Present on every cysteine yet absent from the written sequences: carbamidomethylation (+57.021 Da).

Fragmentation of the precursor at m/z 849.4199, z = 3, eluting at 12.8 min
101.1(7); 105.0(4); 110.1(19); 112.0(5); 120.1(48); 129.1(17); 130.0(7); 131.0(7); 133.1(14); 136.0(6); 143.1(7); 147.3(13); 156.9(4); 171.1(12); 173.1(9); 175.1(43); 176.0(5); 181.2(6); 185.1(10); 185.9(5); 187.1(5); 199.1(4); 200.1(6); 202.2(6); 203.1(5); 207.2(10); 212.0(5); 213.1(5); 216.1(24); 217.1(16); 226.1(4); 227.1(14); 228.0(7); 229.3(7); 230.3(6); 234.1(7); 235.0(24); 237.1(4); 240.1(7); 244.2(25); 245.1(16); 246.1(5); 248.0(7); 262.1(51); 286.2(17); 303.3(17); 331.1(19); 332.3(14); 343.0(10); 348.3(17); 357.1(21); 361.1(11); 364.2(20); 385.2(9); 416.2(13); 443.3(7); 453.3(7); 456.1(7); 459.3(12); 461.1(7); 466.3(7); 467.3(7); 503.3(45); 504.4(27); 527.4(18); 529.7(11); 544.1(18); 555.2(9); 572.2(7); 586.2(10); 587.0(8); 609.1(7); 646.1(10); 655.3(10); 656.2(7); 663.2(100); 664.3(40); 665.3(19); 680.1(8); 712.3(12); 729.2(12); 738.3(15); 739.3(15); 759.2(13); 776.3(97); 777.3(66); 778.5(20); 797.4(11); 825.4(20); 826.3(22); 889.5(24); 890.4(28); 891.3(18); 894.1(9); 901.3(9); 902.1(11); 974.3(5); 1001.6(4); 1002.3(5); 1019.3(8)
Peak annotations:
m/z 175.1: y1 +R
m/z 303.3: y2 +Q
m/z 416.2: y3 +L
m/z 503.3: y4 +S
m/z 663.2: y5 +C
m/z 776.3: y6 +I
m/z 889.5: y7 +L
m/z 262.1: b2 +FN
m/z 738.3: b6
m/z 901.3: b7 +Y
m/z 286.2: y2-NH3
m/z 234.1: a2
m/z 110.1: imm(H)
m/z 120.1: imm(F)
m/z 136.0: imm(Y)
m/z 664.3: y5 M+1
Best match: FNLPHEYQGISQDQLICSLQR (0.99)
Modifications: only the fixed ones | Molecular formula: C111H172N32O35S | Theoretical neutral mass: 2545.2384 Da | Explained intensity: 36% | Backbone bonds with an ion: 10 of 20 | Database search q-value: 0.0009 | Neutral mass: 2545.238 Da | Order taken from the database: F1-N2, L3-E6, Q8-Q14

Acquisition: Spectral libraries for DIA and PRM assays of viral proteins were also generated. Enzymatic digestion was performed using trypsin. The instrument in this experiment was Orbitrap Fusion Lumos. Fragment tolerance: 0.5 m/z.